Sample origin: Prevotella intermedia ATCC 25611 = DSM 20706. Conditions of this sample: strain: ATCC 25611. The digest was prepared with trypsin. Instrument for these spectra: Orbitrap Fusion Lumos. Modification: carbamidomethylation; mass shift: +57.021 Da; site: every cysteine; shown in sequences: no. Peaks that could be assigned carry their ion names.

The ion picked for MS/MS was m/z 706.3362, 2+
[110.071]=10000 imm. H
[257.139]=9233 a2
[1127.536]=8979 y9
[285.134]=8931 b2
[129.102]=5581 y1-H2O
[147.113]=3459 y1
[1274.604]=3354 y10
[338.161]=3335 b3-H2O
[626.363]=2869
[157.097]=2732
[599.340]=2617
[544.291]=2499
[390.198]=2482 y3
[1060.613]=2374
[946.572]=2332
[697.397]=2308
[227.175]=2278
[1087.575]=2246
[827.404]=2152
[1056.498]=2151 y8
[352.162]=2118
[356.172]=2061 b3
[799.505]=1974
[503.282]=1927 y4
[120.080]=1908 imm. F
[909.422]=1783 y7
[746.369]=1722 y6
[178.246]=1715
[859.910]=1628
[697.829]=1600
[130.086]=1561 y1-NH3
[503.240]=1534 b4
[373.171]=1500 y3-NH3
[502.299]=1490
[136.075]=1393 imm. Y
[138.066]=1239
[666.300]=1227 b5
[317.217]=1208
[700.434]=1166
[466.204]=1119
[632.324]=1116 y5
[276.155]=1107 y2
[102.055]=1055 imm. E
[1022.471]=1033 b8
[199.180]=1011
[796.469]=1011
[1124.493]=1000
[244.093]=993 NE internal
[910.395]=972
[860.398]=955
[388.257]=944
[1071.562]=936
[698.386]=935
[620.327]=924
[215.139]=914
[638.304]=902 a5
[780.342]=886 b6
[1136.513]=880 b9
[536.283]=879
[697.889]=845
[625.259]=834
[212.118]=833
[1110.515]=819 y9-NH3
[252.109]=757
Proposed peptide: HFAFYNELNEK
Assignment confidence: 0.99
Mods: none
Mass error: +0.7 ppm
Backbone bonds with an ion: 10 of 10
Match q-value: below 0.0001
Measured neutral mass: 1410.658 Da